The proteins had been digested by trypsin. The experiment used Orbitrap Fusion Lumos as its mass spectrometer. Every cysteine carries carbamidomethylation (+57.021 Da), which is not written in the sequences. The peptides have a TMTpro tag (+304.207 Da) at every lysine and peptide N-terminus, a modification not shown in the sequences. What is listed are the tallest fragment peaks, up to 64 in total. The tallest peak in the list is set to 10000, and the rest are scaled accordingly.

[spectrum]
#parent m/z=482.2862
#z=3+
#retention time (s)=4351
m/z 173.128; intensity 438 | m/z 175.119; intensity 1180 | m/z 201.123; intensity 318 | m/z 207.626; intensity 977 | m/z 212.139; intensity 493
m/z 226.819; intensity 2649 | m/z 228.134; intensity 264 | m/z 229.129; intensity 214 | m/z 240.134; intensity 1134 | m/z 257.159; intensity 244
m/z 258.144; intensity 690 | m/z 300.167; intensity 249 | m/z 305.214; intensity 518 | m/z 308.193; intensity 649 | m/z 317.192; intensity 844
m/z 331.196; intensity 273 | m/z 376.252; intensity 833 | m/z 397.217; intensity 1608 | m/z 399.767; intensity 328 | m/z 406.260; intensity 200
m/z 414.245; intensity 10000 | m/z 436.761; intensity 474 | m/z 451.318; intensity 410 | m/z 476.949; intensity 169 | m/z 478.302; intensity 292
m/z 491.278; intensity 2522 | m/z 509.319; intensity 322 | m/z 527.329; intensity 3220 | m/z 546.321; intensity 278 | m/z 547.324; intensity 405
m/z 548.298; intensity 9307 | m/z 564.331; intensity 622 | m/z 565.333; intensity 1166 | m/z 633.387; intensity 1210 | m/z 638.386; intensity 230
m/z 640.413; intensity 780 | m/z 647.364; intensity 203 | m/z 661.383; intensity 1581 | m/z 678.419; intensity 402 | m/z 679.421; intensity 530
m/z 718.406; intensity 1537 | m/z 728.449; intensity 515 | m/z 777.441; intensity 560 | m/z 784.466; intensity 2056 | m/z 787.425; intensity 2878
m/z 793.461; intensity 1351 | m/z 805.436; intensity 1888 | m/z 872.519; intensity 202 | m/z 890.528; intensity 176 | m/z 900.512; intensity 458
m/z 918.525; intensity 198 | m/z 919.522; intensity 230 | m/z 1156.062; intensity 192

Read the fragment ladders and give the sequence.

Precursor record: m/z 482.2862 | charge 3+ | neutral mass 1443.837 Da.

In the y series, reading runs from the C-terminus and begins at water plus a proton (19.018):
y1 175.119: +156.101 = R
y3 317.192: +142.073 = a gap consistent with A + A
y4 414.245: +97.053 = P
y5 527.329: +113.084 = L/I
y6 640.413: +113.084 = L/I
y8 784.466: +144.053 = possibly G + S
From the last y ion up to MH+: 660.38 = residues not identified by this step

b-ion series, N-terminus onward, starting at 1.007 (a proton):
b1 376.252: +375.245 = A with the terminal +304.21
b2 491.278: +115.026 = D
b3 548.298: +57.020 = G
b4 661.383: +113.085 = L/I
b5 718.406: +57.023 = G
b6 805.436: +87.030 = S
b7 918.525: +113.089 = L/I

These steps get as far as ADGLGSLLP[142.073]R, leaving the gaps open. Any L could be I.

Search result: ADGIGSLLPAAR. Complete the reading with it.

- AA: calculated 142.074, observed 142.073
The whole peptide comes to 1443.837 Da, against 1443.837 measured.

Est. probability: 0.99
Assigned peaks: 414.25 -> y4, 548.30 -> b3, 527.33 -> y5, 787.43 -> b6-H2O, 491.28 -> b2, 784.47 -> y8, 805.44 -> b6, 397.22 -> y4-NH3, 661.38 -> b4, 718.41 -> b5, 633.39 -> a4, 175.12 -> y1, 240.13 -> internal-PAA, 207.63 -> y4²⁺, 317.19 -> y3, 376.25 -> b1, 640.41 -> y6, 258.14 -> internal-IGS, 777.44 -> a6, 305.21 -> whole tag, 900.51 -> b7-H2O, 173.13 -> internal-SL-CO, 201.12 -> internal-SL, 228.13 -> internal-GIG, 300.17 -> y3-NH3, 919.52 -> b7 isotope, 229.13 -> y2-NH3, 918.53 -> b7, 890.53 -> a7